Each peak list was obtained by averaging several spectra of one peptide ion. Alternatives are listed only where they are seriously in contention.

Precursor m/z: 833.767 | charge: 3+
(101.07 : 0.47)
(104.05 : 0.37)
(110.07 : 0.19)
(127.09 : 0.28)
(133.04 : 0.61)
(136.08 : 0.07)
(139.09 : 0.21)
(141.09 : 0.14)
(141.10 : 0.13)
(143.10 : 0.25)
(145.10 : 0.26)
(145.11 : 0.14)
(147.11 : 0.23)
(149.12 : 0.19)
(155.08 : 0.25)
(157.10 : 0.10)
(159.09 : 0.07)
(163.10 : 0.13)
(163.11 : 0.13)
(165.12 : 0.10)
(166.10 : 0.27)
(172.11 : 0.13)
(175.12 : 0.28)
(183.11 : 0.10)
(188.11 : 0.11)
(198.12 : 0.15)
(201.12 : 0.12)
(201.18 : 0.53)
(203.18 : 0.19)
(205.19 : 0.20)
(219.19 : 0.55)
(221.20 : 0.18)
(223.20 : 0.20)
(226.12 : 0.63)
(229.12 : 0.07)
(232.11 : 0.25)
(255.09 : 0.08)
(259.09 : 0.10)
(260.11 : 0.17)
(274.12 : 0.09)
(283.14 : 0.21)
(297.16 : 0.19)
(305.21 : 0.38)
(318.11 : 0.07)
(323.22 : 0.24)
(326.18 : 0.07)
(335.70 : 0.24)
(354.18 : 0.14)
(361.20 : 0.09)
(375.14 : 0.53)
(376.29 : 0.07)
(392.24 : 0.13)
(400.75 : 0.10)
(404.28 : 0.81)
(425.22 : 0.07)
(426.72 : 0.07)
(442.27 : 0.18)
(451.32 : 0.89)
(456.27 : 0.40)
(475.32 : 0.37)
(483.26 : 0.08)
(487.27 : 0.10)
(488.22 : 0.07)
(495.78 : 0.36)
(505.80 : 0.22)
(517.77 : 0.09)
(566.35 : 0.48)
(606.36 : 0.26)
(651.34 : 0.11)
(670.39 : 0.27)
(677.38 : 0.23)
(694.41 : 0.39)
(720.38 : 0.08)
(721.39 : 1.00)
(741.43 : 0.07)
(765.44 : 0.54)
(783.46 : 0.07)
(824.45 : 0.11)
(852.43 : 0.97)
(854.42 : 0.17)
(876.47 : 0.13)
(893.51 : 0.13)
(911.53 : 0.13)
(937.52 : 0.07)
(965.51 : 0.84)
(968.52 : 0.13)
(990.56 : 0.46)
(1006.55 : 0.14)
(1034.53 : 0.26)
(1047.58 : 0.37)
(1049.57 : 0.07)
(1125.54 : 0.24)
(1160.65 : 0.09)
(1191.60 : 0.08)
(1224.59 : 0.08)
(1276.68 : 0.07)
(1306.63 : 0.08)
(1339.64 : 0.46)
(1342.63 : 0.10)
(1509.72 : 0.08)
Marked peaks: y1 451.32, y2 566.35, y3 694.41, y4 765.44, y5 893.51, y6 990.56, y6^2 495.78, y7 1047.58, b1 404.28, b2 475.32, b3 606.36, b4 721.39, b5 852.43, b6 965.51, b7 1125.54, b9 1339.64, y3-NH3 677.38, y5-NH3 876.47, y6-NH3^2 487.27, a1 376.29, a6 937.52, int(GP-CO) 127.09, int(GP) 155.08, int(PQ-CO) 198.12, int(DL-CO) 201.12, int(PQ) 226.12, int(DL) 229.12, int(C[+57.0215]V-CO) 232.11, int(C[+57.0215]V) 260.11, int(IC[+57.0215]) 274.12, int(GPQ) 283.14, int(PQA) 297.16, int(AMD) 318.11, int(GPQA) 354.18, int(C[+57.0215]VD) 375.14, int(PQAQ) 425.22, int(IC[+57.0215]VD) 488.22, immonium Q 101.07, immonium M 104.05, immonium C(cam) 133.04, cleaved tag 305.21
Call: [+304.2054]-VAMDMIC[+57.0215]VDLGPQAQDK[+304.2054]
Probability: 0.99
Modifications: an iTRAQ 8-plex tag on the N-terminus, carbamidomethylation on C7 and an iTRAQ 8-plex tag on K17
Elemental formula: C92[13C]14H179N27[15N]2O33S3
Explained intensity: 60%
Cleavages seen: 15 of 16
Protein match: Alanine racemase, biosynthetic (alr, P0A6B4)

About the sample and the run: Material from Escherichia coli was analysed. Fragmentation used: HCD.